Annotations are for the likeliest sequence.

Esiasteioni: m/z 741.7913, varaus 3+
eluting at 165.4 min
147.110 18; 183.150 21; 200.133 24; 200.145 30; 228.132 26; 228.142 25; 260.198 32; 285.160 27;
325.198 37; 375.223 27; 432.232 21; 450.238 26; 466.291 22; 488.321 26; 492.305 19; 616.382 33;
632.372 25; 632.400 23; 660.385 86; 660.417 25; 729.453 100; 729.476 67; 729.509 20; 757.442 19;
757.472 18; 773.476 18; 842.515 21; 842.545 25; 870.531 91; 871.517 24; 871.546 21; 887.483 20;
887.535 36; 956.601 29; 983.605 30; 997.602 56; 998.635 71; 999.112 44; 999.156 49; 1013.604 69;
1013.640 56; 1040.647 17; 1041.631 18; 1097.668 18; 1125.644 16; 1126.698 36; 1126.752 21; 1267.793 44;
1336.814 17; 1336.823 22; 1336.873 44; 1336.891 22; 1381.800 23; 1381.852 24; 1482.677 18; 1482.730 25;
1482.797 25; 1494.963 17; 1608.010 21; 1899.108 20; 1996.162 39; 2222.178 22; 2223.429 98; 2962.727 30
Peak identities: y(1)+ = 147.110, a(2)+ = 200.145, b(2)+ = 228.132, y(2)+ = 260.198, internal-IGN = 285.160, b(3)+ = 325.198, y(3)+ = 375.223, internal-PPGPT = 450.238, y(4)+ = 488.321, y(5)+ = 616.382, y(12)-NH3++ = 660.385, y(6)+ = 729.453, y(7)+ = 842.545, b(9)+ = 887.483, y(8)+ = 956.601, y(19)++ = 998.635, y(9)+ = 1013.604, b(11)+ = 1097.668, y(10)+ = 1126.698, b(13)+ = 1267.793, y(12)+ = 1336.823, b(14)+ = 1381.800, b(16)+ = 1608.010, y(18)+ = 1899.108, y(19)+ = 1996.162
Top candidate: NLPPGPTPLPIIGNILQLDLK, probability 0.99
Elemental formula: C104H175N25O28; Mass error: +21.7 ppm; Explained intensity: 43%; Neutral mass: 2222.352 Da; Order not shown by the fragments: N1-L2, P4-L9, P10-I11

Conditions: Sample species: Mus musculus. Digestion protease: trypsin. The measurements were made on TripleTOF 5600.